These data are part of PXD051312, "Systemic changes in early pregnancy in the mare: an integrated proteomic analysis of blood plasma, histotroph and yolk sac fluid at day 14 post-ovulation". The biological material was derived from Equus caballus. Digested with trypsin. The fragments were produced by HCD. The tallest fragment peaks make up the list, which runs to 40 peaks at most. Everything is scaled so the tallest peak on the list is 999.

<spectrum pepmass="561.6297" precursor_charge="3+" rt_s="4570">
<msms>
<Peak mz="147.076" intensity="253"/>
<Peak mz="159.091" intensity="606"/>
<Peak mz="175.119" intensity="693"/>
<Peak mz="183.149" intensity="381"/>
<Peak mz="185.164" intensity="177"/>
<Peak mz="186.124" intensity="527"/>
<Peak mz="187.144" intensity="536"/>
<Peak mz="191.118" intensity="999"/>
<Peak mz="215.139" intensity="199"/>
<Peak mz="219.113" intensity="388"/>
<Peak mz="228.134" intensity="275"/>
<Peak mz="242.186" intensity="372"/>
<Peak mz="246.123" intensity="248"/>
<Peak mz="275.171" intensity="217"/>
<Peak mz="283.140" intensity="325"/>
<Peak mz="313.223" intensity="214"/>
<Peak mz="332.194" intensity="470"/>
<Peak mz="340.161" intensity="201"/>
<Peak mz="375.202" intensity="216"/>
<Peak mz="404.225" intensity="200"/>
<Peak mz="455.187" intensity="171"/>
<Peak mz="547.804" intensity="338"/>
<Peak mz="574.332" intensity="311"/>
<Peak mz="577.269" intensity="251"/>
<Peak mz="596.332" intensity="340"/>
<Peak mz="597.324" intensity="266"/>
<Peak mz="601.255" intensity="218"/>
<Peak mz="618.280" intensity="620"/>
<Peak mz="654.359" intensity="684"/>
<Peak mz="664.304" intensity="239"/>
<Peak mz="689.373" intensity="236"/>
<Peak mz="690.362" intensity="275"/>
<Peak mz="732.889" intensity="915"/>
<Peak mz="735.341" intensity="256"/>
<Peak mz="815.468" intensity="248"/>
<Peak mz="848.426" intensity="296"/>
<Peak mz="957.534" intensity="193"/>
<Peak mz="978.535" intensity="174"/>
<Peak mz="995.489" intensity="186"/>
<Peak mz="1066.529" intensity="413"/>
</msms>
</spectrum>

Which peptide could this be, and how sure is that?
1. AFSWGRYQLAVTQR	secure

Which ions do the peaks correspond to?
159.091 [imm(W)]; 175.119 [y1]; 191.118 [a2]; 219.113 [b2]; 404.225 [y3]; 574.332 [y5]; 596.332 [y10 2+]; 689.373 [y11 2+]; 732.889 [y12 2+]; 815.468 [y7]; 978.535 [y8]